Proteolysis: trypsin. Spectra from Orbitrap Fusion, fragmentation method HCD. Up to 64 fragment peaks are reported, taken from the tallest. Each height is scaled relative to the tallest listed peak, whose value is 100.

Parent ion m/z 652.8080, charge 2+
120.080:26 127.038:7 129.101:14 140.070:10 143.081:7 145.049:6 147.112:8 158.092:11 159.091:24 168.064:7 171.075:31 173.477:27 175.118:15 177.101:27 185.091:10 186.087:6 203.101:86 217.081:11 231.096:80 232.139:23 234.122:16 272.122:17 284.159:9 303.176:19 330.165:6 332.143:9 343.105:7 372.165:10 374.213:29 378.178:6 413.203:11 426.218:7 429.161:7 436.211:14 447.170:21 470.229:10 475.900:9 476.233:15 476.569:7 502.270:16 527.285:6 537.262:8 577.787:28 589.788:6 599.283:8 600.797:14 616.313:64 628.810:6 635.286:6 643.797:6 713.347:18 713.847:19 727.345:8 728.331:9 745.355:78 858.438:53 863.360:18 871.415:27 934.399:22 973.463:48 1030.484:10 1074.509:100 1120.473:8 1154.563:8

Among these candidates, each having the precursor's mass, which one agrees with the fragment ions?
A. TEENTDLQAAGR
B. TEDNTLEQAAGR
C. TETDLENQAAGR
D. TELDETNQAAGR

Answer: C, TETDLENQAAGR.

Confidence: high, 99%
Peak annotations:
143.081  int AA
158.092  y1-NH3
175.118  y1
203.101  a2
217.081  int TD
231.096  b2
232.139  y2
303.176  y3
330.165  int TDL
332.143  b3
374.213  y4
429.161  b4-H2O
447.170  b4
502.270  y5
599.283  y6-NH3
616.313  y6
643.797  prec-H2O 2+
727.345  y7-H2O
728.331  y7-NH3
745.355  y7
858.438  y8
973.463  y9
1074.509  y10